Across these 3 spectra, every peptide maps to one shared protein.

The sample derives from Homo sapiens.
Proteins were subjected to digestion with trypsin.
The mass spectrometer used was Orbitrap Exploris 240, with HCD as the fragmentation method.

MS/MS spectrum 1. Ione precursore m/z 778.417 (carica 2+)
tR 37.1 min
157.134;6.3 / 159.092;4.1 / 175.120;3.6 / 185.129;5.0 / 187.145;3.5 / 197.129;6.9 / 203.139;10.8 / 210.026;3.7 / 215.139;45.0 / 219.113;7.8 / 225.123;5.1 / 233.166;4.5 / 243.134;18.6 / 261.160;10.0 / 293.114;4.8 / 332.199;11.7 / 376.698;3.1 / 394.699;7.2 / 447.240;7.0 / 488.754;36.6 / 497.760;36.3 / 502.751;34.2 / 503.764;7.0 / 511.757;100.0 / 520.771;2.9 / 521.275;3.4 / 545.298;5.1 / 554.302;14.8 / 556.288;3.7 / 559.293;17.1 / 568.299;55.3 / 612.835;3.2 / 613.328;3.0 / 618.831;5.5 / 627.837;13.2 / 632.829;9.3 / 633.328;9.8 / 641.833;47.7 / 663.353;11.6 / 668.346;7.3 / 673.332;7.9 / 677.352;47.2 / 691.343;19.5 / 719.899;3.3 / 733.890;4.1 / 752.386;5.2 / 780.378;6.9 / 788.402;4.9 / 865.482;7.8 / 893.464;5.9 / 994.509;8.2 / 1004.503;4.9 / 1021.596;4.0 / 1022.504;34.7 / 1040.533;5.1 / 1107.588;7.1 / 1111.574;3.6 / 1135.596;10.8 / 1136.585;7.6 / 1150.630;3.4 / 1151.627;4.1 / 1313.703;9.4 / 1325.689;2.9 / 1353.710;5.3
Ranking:
#1 ELYERPPHLFAIA (prob. 0.99)
Assigned peaks: 185.129 = y2-H2O, 203.139 = y2, 215.139 = a2, 219.113 = internal FA, 225.123 = b2-H2O, 233.166 = internal LF-CO, 243.134 = b2, 261.160 = internal LF, 293.114 = internal YE, 332.199 = internal LFA, 394.699 = b6 2+, 502.751 = b8-H2O 2+, 511.757 = b8 2+, 559.293 = b9-H2O 2+, 568.299 = b9 2+, 632.829 = b10-H2O 2+, 633.328 = b10-NH3 2+, 641.833 = b10 2+, 668.346 = b11-H2O 2+, 673.332 = b5-H2O, 677.352 = b11 2+, 691.343 = b5, 733.890 = b12 2+, 788.402 = b6, 994.509 = a8, 1004.503 = b8-H2O, 1021.596 = y9, 1022.504 = b8, 1107.588 = a9, 1135.596 = b9, 1150.630 = y10, 1151.627 = y10 iso1, 1313.703 = y11, 1353.710 = b11

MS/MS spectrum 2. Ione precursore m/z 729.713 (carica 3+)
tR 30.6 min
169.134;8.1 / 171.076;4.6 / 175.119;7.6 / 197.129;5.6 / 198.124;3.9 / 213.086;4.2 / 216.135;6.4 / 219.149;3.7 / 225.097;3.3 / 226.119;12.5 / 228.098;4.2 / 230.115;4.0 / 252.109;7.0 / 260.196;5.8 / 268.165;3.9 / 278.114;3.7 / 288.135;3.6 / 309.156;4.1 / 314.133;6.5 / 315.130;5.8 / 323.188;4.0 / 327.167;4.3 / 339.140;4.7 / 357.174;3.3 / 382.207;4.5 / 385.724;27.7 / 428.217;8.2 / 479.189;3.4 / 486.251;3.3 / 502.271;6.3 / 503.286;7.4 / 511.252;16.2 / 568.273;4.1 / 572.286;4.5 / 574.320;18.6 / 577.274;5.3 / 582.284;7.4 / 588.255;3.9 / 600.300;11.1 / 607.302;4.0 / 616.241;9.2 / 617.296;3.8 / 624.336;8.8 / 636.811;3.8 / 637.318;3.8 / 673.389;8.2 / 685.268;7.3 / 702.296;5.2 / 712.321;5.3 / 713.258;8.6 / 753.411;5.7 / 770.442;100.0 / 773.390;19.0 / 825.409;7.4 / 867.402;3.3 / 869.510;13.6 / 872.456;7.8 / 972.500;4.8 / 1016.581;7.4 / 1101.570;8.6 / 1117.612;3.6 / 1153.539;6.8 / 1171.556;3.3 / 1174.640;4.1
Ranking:
#1 ASKPDTPQTSGTFVPVANELK (prob. 0.99)
Assigned peaks: 169.134 = internal VP-CO, 197.129 = internal VP, 198.124 = internal PQ-CO, 213.086 = internal PD, 216.135 = internal SK, 226.119 = internal PQ, 230.115 = internal QT, 260.196 = y2, 268.165 = internal PVA, 309.156 = internal TPQ-H2O, 314.133 = internal PDT, 315.130 = internal ANE, 327.167 = internal TPQ, 357.174 = internal NEL, 382.207 = internal PVAN, 385.724 = y7 2+, 428.217 = internal SKPD, 486.251 = y4-NH3, 503.286 = y4, 511.252 = internal PVANE, 574.320 = y5, 577.274 = b12-H2O 2+, 582.284 = b6-H2O, 600.300 = b6, 624.336 = internal PVANEL, 673.389 = y6, 753.411 = y7-NH3, 770.442 = y7, 825.409 = b8, 869.510 = y8, 1016.581 = y9, 1117.612 = y10, 1153.539 = b12-H2O, 1171.556 = b12, 1174.640 = y11

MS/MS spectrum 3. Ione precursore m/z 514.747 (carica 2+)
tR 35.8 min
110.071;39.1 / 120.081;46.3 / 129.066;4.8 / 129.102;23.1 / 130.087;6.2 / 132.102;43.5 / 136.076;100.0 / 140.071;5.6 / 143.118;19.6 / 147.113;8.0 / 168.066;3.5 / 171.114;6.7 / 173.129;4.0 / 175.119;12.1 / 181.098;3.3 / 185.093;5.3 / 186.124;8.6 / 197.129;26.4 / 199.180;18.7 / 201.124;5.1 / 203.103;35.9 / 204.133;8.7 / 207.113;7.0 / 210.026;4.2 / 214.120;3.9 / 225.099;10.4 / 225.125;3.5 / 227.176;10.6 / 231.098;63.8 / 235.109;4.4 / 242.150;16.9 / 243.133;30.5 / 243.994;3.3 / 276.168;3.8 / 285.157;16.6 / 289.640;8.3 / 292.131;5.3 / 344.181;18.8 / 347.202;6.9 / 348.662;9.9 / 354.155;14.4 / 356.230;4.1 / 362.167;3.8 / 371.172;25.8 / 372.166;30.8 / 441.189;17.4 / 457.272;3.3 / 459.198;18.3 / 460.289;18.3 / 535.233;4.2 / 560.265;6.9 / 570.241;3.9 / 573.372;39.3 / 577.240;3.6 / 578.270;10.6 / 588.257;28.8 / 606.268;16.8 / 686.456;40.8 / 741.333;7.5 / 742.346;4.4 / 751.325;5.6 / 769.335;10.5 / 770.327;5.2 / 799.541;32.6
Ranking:
#1 SFHSFYQL (prob. 0.99)
Assigned peaks: 110.071 = imm H, 120.081 = imm F, 132.102 = y1, 136.076 = imm Y, 207.113 = a2, 225.099 = internal HS, 235.109 = b2, 242.150 = y2-H2O, 243.133 = y2-NH3, 292.131 = internal YQ, 354.155 = b3-H2O, 372.166 = b3, 441.189 = b4-H2O, 459.198 = b4, 535.233 = internal HSFY, 578.270 = a5, 588.257 = b5-H2O, 606.268 = b5, 741.333 = a6, 751.325 = b6-H2O, 769.335 = b6

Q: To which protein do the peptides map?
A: Unconventional myosin-Id (MYO1D, O94832).

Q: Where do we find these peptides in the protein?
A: ELYERPPHLFAIA (70-82), SFHSFYQL (200-207), ASKPDTPQTSGTFVPVANELK (829-849).

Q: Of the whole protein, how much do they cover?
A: Together they cover 42 out of 1006 residues (4%).